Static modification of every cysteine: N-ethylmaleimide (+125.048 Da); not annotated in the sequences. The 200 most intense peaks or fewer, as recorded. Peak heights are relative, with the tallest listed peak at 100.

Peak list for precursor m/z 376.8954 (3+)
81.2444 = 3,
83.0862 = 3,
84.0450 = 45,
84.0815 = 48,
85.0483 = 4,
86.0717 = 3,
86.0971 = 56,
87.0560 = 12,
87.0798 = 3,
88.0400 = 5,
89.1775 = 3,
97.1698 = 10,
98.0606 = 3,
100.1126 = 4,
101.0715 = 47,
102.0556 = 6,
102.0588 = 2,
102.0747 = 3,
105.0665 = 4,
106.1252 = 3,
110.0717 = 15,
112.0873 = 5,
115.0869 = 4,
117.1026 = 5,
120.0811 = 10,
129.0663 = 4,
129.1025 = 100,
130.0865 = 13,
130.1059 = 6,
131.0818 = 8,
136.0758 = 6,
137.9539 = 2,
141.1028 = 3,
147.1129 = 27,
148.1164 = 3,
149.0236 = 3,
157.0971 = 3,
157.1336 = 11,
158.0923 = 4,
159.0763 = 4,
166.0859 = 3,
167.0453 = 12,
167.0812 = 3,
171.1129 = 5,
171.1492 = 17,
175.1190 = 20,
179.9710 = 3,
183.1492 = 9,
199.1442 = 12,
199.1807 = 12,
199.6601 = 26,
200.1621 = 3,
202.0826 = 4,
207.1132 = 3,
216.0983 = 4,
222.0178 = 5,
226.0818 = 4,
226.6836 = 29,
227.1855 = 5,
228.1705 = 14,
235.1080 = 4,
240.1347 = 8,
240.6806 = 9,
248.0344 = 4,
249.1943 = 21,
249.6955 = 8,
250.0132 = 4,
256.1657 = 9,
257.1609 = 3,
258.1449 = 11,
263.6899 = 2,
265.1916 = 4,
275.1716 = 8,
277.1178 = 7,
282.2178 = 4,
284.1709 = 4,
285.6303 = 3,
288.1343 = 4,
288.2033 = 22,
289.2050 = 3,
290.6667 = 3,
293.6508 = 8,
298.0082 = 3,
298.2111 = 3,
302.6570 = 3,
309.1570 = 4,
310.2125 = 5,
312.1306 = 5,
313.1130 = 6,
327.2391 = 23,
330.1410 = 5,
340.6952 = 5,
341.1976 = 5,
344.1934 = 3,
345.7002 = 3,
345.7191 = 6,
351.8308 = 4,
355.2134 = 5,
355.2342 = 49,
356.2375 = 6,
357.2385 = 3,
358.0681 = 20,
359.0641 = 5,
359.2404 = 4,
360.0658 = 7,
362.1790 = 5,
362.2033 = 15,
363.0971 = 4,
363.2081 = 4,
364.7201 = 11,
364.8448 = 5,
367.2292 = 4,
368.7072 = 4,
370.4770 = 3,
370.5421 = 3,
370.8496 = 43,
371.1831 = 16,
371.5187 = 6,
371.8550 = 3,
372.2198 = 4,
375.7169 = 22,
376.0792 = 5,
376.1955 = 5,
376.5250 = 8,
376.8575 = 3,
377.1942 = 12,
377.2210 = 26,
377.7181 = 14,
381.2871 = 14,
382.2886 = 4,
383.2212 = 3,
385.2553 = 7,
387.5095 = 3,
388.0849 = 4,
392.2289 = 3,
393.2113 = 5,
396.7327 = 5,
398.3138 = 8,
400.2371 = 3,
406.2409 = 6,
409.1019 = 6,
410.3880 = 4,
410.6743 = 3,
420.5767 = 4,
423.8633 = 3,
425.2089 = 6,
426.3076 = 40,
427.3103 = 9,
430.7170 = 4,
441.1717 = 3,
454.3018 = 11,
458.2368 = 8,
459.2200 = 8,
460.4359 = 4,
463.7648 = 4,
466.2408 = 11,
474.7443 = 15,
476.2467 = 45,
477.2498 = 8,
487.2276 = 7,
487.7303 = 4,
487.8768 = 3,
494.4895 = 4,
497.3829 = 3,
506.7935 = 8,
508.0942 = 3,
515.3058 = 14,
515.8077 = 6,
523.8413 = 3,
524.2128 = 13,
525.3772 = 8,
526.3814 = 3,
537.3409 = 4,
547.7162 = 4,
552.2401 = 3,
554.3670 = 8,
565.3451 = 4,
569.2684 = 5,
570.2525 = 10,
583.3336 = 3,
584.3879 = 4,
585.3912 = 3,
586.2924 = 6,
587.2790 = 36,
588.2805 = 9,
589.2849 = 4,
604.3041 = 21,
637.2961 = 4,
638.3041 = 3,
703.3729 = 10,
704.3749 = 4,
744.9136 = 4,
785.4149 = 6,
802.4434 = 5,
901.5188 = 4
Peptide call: VKVVVQNSQK, probability 0.99
Modified residues: none; Chemical formula: C49H89N15O15; Monoisotopic mass: 1127.6663 Da; Backbone bonds with an ion: 9 of 9; Protein match: Spectrin beta chain (beta-Spec, Q00963); Taxon: Drosophila melanogaster; Precursor neutral mass: 1127.664 Da; Residues whose order the peaks leave open: none
Matched peaks: 84.05 is imm Q-NH3; 84.08 is imm K-NH3; 85.05 is imm Q-NH3 M+1; 87.06 is imm N; 101.07 is imm Q; 102.07 is imm Q M+1; 129.10 is y1-H2O; 130.09 is y1-NH3; 130.11 is y1-H2O M+1; 147.11 is y1; 148.12 is y1 M+1; 228.17 is b2; 257.16 is y2-H2O; 258.14 is y2-NH3; 275.17 is y2; 293.65 is y5-H2O^2; 298.21 is internal VVV; 302.66 is y5^2; 310.21 is b3-NH3; 312.13 is internal QNS-H2O; 327.24 is b3; 330.14 is internal QNS; 344.19 is y3-H2O; 362.20 is y3; 363.21 is y3 M+1; 393.21 is y7-NH3^2; 398.31 is a4; 426.31 is b4; 427.31 is b4 M+1; 458.24 is y4-H2O; 459.22 is y4-NH3; 476.25 is y4; 477.25 is y4 M+1; 497.38 is a5; 506.79 is y9-NH3^2; 515.31 is y9^2; 515.81 is y9^2 M+1; 525.38 is b5; 526.38 is b5 M+1; 586.29 is y5-H2O; 587.28 is y5-NH3; 588.28 is y5-NH3 M+1; 589.28 is y5-NH3 M+2; 604.30 is y5; 703.37 is y6; 704.37 is y6 M+1; 785.41 is y7-NH3; 802.44 is y7; 901.52 is y8

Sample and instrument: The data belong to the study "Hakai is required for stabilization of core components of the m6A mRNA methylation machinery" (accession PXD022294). Sample source (organism): Drosophila melanogaster. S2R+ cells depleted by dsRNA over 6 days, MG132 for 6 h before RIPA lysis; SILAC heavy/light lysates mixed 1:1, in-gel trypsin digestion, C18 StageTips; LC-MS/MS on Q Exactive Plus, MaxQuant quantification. Conditions of this sample: strain: S2R+; material: cells; genotype: control knockdown (lacZ dsRNA). Protease used: trypsin. Setup: Q Exactive Plus, HCD.